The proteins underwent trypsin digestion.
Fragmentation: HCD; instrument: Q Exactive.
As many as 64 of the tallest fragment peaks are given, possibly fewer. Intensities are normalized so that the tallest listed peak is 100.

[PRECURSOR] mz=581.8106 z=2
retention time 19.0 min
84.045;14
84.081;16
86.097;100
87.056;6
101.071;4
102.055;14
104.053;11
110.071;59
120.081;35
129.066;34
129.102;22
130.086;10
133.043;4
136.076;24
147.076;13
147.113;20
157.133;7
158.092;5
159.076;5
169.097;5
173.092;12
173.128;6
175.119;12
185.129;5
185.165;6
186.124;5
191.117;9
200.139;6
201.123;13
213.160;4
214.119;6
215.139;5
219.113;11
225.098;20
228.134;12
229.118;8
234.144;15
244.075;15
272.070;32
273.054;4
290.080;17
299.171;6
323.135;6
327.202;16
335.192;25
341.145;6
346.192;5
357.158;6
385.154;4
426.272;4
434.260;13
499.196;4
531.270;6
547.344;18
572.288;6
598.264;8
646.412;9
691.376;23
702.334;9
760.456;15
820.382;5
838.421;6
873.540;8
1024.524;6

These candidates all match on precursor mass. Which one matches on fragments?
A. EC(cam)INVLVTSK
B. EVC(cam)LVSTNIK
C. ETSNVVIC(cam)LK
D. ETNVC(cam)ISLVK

Answer: A
A count of matched b and y ions gives 9 for A, 2 for B, 1 for C and 1 for D.

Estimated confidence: very high, 99%
Ions assigned: 147.113 -> y1 | 234.144 -> y2 | 335.192 -> y3 | 434.260 -> y4 | 547.344 -> y5 | 646.412 -> y6 | 760.456 -> y7 | 873.540 -> y8 | 290.080 -> b2 | 129.102 -> y1-18 | 130.086 -> y1-17 | 272.070 -> b2-18 | 385.154 -> b3-18 | 499.196 -> b4-18 | 598.264 -> b5-18 | 102.055 -> a1 | 327.202 -> int INV | 426.272 -> int NVLV | 84.045 -> imm. E-18 | 84.081 -> imm. K-17 | 86.097 -> imm. L/I | 87.056 -> imm. N | 133.043 -> imm. C(cam)